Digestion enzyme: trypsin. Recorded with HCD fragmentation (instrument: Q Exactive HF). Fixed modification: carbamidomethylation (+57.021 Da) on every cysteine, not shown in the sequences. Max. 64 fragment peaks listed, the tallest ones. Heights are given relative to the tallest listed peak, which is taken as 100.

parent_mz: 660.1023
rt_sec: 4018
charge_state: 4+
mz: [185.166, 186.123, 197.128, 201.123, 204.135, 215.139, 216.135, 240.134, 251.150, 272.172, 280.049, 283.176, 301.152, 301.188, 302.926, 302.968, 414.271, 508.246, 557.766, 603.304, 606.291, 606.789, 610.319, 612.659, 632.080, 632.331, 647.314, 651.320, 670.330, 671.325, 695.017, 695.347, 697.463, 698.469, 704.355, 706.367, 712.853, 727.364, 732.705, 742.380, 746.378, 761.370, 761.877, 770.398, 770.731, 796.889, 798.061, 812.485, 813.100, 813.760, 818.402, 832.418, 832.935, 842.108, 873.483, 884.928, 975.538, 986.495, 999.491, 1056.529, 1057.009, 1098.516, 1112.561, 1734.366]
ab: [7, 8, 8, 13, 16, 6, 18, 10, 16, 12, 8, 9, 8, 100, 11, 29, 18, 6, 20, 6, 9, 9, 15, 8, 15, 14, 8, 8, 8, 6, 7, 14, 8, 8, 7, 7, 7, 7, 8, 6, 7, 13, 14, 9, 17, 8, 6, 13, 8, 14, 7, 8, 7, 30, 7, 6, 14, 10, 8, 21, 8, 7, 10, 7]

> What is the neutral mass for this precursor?
2636.380 Da; that is (m/z − 1.00728) times 4.

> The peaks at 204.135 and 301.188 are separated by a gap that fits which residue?
The gap comes to 97.053. The residue that fits is proline (P), residue mass 97.053.

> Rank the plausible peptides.
ISKEEAMRWFQQKYDGIILPGK - confident, 99%

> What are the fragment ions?
- y3, 301.188
- y21 3+, 842.108
- b9-NH3 2+, 557.766
- y4, 414.271
- y19 3+ iso1, 770.731
- y2, 204.135
- b11-NH3 2+, 695.347
- y9, 975.538
- y8, 812.485
- b2, 201.123
- b18 2+, 1112.561
- y19 3+, 770.398
- y3-H2O, 283.176
- y2-H2O, 186.123
- b16 2+, 999.491
- y20 3+, 813.100
- y7, 697.463
- b17 3+, 704.355

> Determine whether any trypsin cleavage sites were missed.
Number missed: 3, directly after K3, R8 and K13.

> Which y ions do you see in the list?
y2, y3, y4, y7, y8, y9, y19, y20 and y21.

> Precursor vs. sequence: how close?
By calculation the m/z is 660.1019, which means an error of +0.6 ppm.